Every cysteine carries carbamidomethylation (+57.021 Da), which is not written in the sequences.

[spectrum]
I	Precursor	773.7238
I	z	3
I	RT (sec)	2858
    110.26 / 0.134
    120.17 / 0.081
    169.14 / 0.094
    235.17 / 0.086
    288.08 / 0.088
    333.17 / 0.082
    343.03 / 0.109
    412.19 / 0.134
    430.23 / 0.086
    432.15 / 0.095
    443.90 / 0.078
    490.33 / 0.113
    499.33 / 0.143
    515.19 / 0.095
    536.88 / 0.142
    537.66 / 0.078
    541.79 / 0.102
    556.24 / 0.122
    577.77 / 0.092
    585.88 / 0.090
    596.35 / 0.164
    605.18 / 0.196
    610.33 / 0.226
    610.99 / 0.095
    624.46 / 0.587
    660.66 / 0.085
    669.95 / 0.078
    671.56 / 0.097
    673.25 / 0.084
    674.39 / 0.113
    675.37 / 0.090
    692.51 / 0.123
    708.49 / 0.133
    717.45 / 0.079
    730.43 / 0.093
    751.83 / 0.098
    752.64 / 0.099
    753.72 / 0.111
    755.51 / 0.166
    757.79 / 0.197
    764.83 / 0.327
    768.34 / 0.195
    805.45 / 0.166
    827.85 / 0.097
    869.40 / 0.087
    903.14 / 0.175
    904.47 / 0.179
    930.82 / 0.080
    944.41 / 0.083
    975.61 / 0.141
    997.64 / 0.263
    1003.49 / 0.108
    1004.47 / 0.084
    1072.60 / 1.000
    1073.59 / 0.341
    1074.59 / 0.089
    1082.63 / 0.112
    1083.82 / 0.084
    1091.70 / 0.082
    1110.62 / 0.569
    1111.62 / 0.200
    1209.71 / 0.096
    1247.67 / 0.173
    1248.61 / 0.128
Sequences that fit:
- MRNIPQEQIHPAVMIECPR 99%
Calculated monoisotopic mass: 2318.1446 Da; Precursor error: +2.1 ppm; Share of listed intensity explained: 54%; Bonds covered: 12 of 18; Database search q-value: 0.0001; Protein: Protein-export protein SecB (secB, A0A1S1P824); Protein positions: 97-115; Neutral mass: 2318.150 Da; Order not shown by the fragments: N3-I4, P5-E7, I15-E16, C17-R19
Peak labels:
Imm-H 110.26
b2+ 288.08
y3+ 432.15
y7-H2O++ 443.90
b8++ 499.33
y9++ 536.88
b10++ 624.46
b11++ 673.25
y5+ 674.39
b12++ 708.49
y18+++ 730.43
y6+ 805.45
b7+ 869.40
y15++ 903.14
y7+ 904.47
b16++ 944.41
y8+ 975.61
b8+ 997.64
y9+ 1072.60
y9+ 13C 1073.59
b9+ 1110.62
b9+ 13C 1111.62
y10+ 1209.71
b10+ 1247.67
b10+ 13C 1248.61

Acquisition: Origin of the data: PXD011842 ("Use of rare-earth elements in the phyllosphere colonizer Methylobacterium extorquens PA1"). The sample originates from Methylorubrum extorquens PA1. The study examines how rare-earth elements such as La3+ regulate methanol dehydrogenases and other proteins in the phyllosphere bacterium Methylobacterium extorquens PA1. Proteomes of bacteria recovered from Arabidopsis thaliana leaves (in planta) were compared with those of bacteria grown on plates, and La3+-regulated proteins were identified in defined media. Sample details: strain: PA1; material: bacterial cells. The digest was prepared with trypsin. Note that the data were acquired on Orbitrap Fusion with HCD fragmentation. Fragment tolerance: 0.5 m/z.